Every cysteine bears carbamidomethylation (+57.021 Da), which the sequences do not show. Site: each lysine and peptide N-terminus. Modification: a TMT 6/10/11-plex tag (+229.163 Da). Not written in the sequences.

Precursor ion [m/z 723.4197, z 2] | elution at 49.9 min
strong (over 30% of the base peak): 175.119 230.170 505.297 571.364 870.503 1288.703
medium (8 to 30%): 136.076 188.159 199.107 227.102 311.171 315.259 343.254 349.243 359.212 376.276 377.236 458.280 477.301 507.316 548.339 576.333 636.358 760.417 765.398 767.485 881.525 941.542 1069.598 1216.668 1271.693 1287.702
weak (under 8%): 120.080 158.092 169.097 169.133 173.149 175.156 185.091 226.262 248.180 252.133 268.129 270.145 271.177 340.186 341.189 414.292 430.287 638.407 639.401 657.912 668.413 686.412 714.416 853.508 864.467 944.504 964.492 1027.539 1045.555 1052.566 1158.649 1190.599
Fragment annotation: 120.080 immonium F, 158.092 y1-NH3, 169.097 AP internal, 175.119 y1, 185.091 PS internal, 230.170 whole tag, 271.177 y2-NH3, 349.243 a1, 377.236 b1, 477.301 a2, 505.297 b2, 548.339 a3, 576.333 b3, 668.413 y6-H2O, 686.412 y6, 714.416 precursor-H2O 2+, 760.417 b5, 870.503 y8, 941.542 y9, 944.504 b7, 1027.539 b8-H2O, 1045.555 b8, 1052.566 y10-NH3, 1069.598 y10
Candidates:
#1 FQAPSPSTLLR, probability 99%
Theoretical neutral mass: 1444.8241 Da | Bonds covered: 7 of 10 | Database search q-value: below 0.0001 | Protein: Integrator complex subunit 5 (INTS5, Q6P9B9) | Residues: 1006-1016 | Species: Homo sapiens | Observed mass: 1444.825 Da | Order not fixed by the main ion series: P4-S5, P6-S7

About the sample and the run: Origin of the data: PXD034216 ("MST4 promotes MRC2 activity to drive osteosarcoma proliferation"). Sample from Homo sapiens. Sample details: strain: SaOS-2; material: osteosarcoma cells; tmt mix: MST4 overexpression and empty vector control, three replicates each. Peptides were produced with trypsin as the protease. Tandem mass spectra were obtained on Orbitrap Fusion by means of HCD fragmentation.